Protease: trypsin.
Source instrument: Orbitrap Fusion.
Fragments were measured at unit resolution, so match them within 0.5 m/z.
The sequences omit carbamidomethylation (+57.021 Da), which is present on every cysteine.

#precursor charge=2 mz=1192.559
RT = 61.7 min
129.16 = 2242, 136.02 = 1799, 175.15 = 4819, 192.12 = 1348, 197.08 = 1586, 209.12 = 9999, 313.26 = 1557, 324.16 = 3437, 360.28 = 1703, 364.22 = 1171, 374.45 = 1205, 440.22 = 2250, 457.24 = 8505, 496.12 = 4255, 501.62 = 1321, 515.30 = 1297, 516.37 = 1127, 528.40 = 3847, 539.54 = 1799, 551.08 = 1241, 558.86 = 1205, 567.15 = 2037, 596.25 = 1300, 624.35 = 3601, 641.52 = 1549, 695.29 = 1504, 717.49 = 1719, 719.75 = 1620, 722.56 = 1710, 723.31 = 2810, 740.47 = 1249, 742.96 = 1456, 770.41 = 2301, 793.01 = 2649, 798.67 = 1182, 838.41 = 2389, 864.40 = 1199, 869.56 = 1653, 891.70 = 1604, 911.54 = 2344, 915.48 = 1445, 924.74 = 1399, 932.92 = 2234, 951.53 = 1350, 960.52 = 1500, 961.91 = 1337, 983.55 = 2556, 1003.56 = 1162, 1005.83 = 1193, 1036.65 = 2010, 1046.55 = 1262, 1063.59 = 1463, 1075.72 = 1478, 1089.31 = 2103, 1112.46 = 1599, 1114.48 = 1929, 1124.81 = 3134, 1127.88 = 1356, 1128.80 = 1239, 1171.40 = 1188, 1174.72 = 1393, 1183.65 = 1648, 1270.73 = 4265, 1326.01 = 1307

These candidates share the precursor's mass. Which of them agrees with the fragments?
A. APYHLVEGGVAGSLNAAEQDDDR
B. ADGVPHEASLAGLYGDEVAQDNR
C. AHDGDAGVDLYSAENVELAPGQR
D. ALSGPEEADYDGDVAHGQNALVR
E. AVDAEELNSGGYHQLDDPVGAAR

Option C: AHDGDAGVDLYSAENVELAPGQR.

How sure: 99%
Identified fragments: immonium Y (136.02); y1 (175.15); b2 (209.12); b3 (324.16); y3 (360.28); y4-NH3 (440.22); y4 (457.24); b5 (496.12); y5 (528.40); b6 (567.15); a7 (596.25); b7 (624.35); y6 (641.52); a8 (695.29); y13 2+ (717.49); b8 (723.31); y7 (770.41); b9 (838.41); y8 (869.56); b10 (951.53); y9 (983.55); y10 (1112.46); b11 (1114.48); y11 (1183.65); y12 (1270.73)